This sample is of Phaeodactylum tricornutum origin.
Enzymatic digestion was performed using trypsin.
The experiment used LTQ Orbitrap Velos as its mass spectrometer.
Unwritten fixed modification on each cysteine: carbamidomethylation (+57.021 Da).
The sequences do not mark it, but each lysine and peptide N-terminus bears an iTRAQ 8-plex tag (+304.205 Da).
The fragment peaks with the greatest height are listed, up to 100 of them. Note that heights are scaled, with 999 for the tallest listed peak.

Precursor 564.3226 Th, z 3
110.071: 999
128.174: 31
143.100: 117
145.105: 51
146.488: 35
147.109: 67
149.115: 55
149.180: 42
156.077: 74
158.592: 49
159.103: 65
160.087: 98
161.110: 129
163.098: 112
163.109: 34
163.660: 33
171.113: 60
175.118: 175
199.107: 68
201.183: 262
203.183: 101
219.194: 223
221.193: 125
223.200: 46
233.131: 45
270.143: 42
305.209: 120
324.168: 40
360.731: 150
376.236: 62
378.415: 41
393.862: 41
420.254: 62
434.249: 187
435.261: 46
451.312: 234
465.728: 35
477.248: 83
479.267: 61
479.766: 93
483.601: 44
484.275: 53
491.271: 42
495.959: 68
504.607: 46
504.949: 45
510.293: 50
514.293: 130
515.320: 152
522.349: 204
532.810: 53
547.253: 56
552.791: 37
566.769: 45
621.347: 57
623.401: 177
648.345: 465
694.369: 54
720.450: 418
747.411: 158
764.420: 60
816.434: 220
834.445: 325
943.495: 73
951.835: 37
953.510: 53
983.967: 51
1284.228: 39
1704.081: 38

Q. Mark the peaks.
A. 110.071 is imm(H); 648.345 is b3; 720.450 is y4; 834.445 is b5; 451.312 is y1; 816.434 is b5-H2O; 522.349 is y2; 434.249 is b1; 623.401 is y3; 747.411 is b4; 515.320 is b2-H2O; 360.731 is y4²⁺; 305.209 is tag ion; 477.248 is b6-H2O²⁺; 199.107 is internal PT; 420.254 is y5-H2O²⁺; 171.113 is internal PT-CO; 953.510 is b6-H2O; 270.143 is internal PTA

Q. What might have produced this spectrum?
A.
1) EVDVSHPTAK (confident)

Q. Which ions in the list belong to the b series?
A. b1, b3, b4 and b5.

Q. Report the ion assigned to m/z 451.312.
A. It is y1 at m/z 451.312: the last residue (K), charge 1+.